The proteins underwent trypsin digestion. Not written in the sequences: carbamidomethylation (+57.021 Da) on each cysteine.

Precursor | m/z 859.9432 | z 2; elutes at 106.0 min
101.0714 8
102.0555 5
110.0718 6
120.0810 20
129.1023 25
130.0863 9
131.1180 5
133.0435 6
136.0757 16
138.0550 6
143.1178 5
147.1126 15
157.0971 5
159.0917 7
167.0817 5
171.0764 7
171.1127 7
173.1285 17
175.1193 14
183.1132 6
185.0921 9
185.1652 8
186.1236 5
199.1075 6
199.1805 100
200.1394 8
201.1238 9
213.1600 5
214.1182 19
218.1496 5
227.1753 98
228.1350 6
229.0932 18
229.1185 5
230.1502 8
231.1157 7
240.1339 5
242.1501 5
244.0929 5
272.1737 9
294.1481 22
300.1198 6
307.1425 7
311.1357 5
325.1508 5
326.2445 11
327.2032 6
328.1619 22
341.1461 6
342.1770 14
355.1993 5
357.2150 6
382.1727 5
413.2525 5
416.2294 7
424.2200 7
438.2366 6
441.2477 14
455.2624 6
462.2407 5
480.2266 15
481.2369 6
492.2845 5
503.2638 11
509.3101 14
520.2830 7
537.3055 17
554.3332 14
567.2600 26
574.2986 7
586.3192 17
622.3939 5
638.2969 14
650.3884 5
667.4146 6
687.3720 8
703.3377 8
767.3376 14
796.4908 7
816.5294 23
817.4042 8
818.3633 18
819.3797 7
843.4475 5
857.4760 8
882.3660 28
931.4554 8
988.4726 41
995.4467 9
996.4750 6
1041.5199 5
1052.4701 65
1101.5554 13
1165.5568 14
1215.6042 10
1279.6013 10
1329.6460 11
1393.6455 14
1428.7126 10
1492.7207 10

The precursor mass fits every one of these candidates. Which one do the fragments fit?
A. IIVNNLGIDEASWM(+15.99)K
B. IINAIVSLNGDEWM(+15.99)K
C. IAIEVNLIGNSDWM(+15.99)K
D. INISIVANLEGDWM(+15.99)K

Answer A: IIVNNLGIDEASWM(+15.99)K. b and y ions with a match: 17 for A, 5 for B, 3 for C and 4 for D.

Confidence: very strong, 99%
Identified fragments:
| m/z | ion |
|---|---|
| 147.1126 | y1 |
| 294.1481 | y2 |
| 480.2266 | y3 |
| 567.2600 | y4 |
| 638.2969 | y5 |
| 767.3376 | y6 |
| 882.3660 | y7 |
| 995.4467 | y8 |
| 1052.4701 | y9 |
| 1165.5568 | y10 |
| 1279.6013 | y11 |
| 1393.6455 | y12 |
| 1492.7207 | y13 |
| 227.1753 | b2 |
| 326.2445 | b3 |
| 554.3332 | b5 |
| 667.4146 | b6 |
| 129.1023 | y1-H2O |
| 130.0863 | y1-NH3 |
| 230.1502 | y2-CH4SO |
| 416.2294 | y3-CH4SO |
| 503.2638 | y4-CH4SO |
| 574.2986 | y5-CH4SO |
| 703.3377 | y6-CH4SO |
| 818.3633 | y7-CH4SO |
| 931.4554 | y8-CH4SO |
| 988.4726 | y9-CH4SO |
| 1101.5554 | y10-CH4SO |
| 1215.6042 | y11-CH4SO |
| 1329.6460 | y12-CH4SO |
| 1428.7126 | y13-CH4SO |
| 537.3055 | b5-NH3 |
| 650.3884 | b6-NH3 |
| 199.1805 | a2 |
| 143.1178 | LG-CO internal |
| 171.1127 | LG internal |
| 185.1652 | IV-CO internal |
| 186.1236 | VN-CO internal |
| 200.1394 | NL-CO internal |
| 201.1238 | ID-CO internal |
| 213.1600 | IV internal |
| 214.1182 | VN internal |
| 228.1350 | NL internal |
| 229.0932 | NN internal |
| 229.1185 | ID internal |
| 327.2032 | IVN internal |
| 328.1619 | VNN internal |
| 342.1770 | NNL internal |
| 441.2477 | IVNN internal |
| 102.0555 | immonium E |
| 159.0917 | immonium W |